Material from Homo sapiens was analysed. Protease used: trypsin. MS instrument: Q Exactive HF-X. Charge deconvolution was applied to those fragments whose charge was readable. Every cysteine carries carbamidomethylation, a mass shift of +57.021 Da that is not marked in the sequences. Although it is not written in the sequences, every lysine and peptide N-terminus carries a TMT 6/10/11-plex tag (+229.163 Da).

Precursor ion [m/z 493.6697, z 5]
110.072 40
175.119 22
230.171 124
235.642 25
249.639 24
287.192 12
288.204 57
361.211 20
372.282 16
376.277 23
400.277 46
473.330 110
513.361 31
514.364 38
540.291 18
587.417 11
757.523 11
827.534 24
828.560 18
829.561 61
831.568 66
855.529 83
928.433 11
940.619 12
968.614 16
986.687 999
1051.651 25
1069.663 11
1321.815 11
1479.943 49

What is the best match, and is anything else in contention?
MHKLTPEQLDCIHDIR
Assignment confidence: 0.99

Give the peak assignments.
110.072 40 immonium H
175.119 22 y1
230.171 124 tag ion
235.642 25 ?
249.639 24 b2^2+
287.192 12 ?
288.204 57 y2
361.211 20 b1
372.282 16 ?
376.277 23 ?
400.277 46 ?
473.330 110 ?
513.361 31 ?
514.364 38 ?
540.291 18 y4
587.417 11 ?
757.523 11 ?
827.534 24 a3
828.560 18 ?
829.561 61 ?
831.568 66 ?
855.529 83 b3
928.433 11 y7
940.619 12 a4
968.614 16 b4
986.687 999 ?
1051.651 25 b5-18
1069.663 11 b5
1321.815 11 ?
1479.943 49 ?

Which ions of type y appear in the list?
y1, y2, y4 and y7.